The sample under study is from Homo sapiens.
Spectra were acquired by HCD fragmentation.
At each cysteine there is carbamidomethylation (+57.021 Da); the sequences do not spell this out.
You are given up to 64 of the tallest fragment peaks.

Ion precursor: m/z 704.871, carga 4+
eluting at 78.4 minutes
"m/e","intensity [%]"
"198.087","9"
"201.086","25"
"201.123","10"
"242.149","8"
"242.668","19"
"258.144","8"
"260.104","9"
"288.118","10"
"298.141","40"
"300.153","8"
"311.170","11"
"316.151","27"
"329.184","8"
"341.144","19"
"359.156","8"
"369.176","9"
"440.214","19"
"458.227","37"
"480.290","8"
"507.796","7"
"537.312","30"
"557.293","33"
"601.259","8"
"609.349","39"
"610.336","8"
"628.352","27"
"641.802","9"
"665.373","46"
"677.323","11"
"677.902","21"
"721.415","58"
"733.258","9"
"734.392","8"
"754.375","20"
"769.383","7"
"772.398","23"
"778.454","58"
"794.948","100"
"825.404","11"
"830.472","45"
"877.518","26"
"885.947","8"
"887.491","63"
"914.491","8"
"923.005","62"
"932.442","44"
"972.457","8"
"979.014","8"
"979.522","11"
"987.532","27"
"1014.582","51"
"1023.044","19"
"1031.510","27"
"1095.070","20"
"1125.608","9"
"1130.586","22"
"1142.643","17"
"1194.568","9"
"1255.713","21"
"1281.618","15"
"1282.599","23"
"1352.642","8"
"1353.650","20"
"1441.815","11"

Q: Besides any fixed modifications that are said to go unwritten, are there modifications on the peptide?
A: No, there is none to report.

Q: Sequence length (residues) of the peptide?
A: 29 residues in total.

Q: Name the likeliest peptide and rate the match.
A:
#1 VAESAVAGSAEANAFSVLQHVLGAGPHVK [0.99]

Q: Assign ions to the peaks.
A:
| m/z | ion |
|---|---|
| 794.948 | y15++ |
| 887.491 | y17++ |
| 923.005 | y18++ |
| 778.454 | y8 |
| 721.415 | y14++ |
| 1014.582 | y10 |
| 665.373 | y7 |
| 830.472 | y16++ |
| 458.227 | b5 |
| 557.293 | b6 |
| 537.312 | y5 |
| 987.532 | y19++ |
| 877.518 | y9 |
| 201.086 | AE internal |
| 772.398 | b9 |
| 1130.586 | y23++ |
| 1255.713 | y12 |
| 677.902 | y13++ |
| 1095.070 | y22++ |
| 754.375 | b9-H2O |
| 440.214 | b5-H2O |
| 1023.044 | y20++ |
| 1142.643 | y11 |
| 979.522 | y19-NH3++ iso1 |
| 1441.815 | y14 |
| 825.404 | b10-H2O |
| 288.118 | AES internal |
| 369.176 | b4-H2O |
| 1125.608 | y11-NH3 |
| 480.290 | y4 |
| 979.014 | y19-NH3++ |
| 972.457 | b11 |
| 300.153 | b3 |
| 258.144 | SAV internal |
| 359.156 | AESA internal |
| 242.149 | LQ internal |
| 329.184 | SAVA internal |
| 914.491 | y18-NH3++ |
| 507.796 | y10++ |